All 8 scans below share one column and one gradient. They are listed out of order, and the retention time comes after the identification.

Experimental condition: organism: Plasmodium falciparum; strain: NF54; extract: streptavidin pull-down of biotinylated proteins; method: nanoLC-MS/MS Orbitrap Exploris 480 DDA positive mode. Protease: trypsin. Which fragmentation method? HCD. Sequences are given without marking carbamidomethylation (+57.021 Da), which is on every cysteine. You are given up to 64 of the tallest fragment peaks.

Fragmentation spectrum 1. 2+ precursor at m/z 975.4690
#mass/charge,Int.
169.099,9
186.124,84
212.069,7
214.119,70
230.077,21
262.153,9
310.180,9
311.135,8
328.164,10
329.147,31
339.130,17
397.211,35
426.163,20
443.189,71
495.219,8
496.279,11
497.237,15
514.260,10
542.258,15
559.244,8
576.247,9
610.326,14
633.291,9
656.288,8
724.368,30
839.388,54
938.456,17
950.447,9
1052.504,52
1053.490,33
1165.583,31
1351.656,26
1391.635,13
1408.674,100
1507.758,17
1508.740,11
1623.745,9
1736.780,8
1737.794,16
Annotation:
ion	m/z
a2	186.12
b2	214.12
internal-ND	230.08
y2	310.18
b3-NH3	311.14
b3	328.16
internal-VND	329.15
y3	397.21
b4-NH3	426.16
b4	443.19
y4	496.28
a5	514.26
b5	542.26
y5	610.33
b7	656.29
y6	724.37
y7	839.39
y8	938.46
y9	1052.50
y10	1165.58
y12	1351.66
y13-NH3	1391.64
y13	1408.67
y14	1507.76
b16-NH3	1623.75
y16	1736.78
y16 isotope	1737.79
First choice: NVNDVGGEINVDNNVSYK
Match confidence: 99%
RT (min): 24.8

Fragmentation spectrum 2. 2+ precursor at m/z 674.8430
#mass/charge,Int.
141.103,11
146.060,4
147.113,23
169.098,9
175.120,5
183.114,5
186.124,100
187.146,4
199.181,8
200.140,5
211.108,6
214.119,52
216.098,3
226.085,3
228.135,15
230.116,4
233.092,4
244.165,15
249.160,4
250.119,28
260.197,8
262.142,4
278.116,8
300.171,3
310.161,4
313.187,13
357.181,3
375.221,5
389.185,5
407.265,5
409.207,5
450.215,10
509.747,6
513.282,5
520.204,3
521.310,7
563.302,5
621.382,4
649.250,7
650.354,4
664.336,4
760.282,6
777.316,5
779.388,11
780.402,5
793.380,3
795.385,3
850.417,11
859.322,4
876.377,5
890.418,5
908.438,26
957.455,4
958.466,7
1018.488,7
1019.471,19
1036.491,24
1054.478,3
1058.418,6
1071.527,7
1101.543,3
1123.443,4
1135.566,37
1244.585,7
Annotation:
ion	m/z
y1	147.11
a2	186.12
internal-VQ-CO	200.14
b2	214.12
internal-VQ	228.14
y2	260.20
b3	313.19
y3	407.27
y8-H2O++	509.75
internal-EENF	520.20
y4	521.31
y5	650.35
y6	779.39
y7	908.44
y8-H2O	1018.49
y8-NH3	1019.47
y8	1036.49
y9	1135.57
First choice: NVVQEEENFIK
Match confidence: 99%
RT (min): 27.1

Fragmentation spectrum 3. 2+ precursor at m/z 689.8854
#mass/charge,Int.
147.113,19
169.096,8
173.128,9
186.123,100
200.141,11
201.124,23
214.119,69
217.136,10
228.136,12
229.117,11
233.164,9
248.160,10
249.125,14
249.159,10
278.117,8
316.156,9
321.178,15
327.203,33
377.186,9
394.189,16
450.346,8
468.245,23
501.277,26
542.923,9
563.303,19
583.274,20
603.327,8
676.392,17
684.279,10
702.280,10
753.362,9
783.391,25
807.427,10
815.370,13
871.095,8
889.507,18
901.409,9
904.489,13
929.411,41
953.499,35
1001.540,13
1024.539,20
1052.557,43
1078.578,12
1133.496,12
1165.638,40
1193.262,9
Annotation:
ion	m/z
y1	147.11
internal-VT-CO	173.13
a2	186.12
internal-VT	201.12
b2	214.12
y2	248.16
b3	327.20
y5	563.30
y6	676.39
y8	889.51
y9	1052.56
y10	1165.64
First choice: NVLYNVITDVTK
Match confidence: 99%
Another precursor seems to contribute: FDHTNSLNIAGLSLDFSSK/3 at m/z 689.35, with y3 321.18, y4 468.25, y5 583.27, b6 702.28, y7 783.39, b7 815.37, b8 929.41, y9 953.50
RT (min): 37.6

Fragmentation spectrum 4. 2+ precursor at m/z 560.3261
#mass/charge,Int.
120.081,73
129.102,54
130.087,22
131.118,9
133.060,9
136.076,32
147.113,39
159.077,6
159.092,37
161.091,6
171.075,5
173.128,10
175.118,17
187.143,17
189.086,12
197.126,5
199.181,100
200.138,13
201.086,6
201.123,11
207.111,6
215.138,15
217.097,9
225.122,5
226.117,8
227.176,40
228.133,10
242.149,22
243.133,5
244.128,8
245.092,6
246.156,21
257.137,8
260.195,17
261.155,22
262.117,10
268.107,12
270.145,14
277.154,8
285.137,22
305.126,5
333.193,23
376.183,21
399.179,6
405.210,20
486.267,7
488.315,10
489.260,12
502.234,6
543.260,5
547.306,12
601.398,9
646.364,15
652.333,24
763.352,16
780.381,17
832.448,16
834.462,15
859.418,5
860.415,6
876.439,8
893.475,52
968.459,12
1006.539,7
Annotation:
ion	m/z
y1-H2O	129.10
y1-NH3	130.09
immonium Y	136.08
y1	147.11
a2	199.18
b2	227.18
y2-NH3	244.13
y2	261.16
y3	376.18
y4	489.26
y5	652.33
y6-NH3	763.35
y6	780.38
y7-NH3	876.44
y7	893.48
y8	1006.54
First choice: IILQYIDNK
Match confidence: 99%
RT (min): 29.0

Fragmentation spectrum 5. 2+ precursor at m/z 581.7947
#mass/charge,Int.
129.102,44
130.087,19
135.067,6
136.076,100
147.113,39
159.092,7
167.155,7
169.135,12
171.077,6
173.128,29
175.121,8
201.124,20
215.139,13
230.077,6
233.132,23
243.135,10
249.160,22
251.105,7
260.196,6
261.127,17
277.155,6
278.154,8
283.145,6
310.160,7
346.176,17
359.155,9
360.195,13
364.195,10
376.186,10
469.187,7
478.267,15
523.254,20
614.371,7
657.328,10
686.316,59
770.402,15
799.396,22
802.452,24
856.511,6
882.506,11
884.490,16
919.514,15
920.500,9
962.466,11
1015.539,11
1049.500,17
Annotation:
ion	m/z
y1-H2O	129.10
y1-NH3	130.09
immonium Y	136.08
y1	147.11
a2	173.13
b2	201.12
internal-ND	230.08
internal-YI-CO	249.16
internal-SY	251.11
internal-YI	277.16
b3-H2O	346.18
y3-NH3	359.16
y3	376.19
y4	523.25
y5	686.32
y6	799.40
y7	962.47
y8	1049.50
First choice: LSYIYFNDK
Match confidence: 99%
RT (min): 29.2

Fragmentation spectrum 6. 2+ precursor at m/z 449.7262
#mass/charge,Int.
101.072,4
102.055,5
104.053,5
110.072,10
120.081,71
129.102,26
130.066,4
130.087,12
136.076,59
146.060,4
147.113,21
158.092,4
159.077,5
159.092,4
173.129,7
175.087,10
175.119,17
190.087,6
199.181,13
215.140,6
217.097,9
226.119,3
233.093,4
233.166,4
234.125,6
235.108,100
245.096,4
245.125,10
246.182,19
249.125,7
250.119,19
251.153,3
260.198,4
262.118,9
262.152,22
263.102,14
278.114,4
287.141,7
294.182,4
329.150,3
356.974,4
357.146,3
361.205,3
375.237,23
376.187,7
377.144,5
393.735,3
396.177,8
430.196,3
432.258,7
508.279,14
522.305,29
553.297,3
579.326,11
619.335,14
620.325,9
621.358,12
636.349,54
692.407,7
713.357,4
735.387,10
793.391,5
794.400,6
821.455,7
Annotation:
ion	m/z
immonium F	120.08
y1-NH3	158.09
y1	175.12
internal-FN-CO	234.13
a2	235.11
y2-NH3	245.13
internal-FN	262.12
y2	262.15
b2	263.10
y3	375.24
b3	377.14
y4	522.31
y5	636.35
First choice: DFNFISR
Match confidence: 95%
RT (min): 29.0

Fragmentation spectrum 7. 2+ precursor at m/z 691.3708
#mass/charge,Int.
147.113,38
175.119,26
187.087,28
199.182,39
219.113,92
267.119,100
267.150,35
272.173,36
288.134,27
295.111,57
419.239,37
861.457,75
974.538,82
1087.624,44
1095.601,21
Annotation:
ion	m/z
y1	175.12
a2	267.12
y2	272.17
b2	295.11
y3	419.24
y7	861.46
y8	974.54
y9	1087.62
First choice: YMLLNNTIFPR
Match confidence: 99%
RT (min): 37.2

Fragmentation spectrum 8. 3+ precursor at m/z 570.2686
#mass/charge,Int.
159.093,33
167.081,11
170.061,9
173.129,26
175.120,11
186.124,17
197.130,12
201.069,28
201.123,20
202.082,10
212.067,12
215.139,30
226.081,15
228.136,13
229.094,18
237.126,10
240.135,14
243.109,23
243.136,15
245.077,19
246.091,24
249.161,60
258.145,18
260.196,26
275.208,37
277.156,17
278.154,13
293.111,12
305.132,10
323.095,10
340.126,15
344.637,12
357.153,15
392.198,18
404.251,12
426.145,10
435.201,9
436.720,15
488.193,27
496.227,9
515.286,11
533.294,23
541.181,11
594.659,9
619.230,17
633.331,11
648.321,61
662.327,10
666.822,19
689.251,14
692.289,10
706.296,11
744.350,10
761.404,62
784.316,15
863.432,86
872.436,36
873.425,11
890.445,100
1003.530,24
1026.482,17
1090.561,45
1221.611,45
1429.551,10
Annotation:
ion	m/z
internal-SI-CO	173.13
internal-SI	201.12
internal-IE-CO	215.14
internal-NN	229.09
internal-NQ	243.11
internal-IE	243.14
internal-DE	245.08
b2	246.09
y4-H2O++	258.15
y2	275.21
internal-NNQ	357.15
y3	404.25
y7-H2O++	436.72
b4	488.19
y4-H2O	515.29
y4	533.29
b5	619.23
y5	648.32
y11-NH3++	666.82
y6	761.40
y7-H2O	872.44
y7-NH3	873.43
y7	890.45
y8	1003.53
y9	1090.56
y10	1221.61
First choice: MNNQMSIELDEEKK
Match confidence: 99%
RT (min): 22.5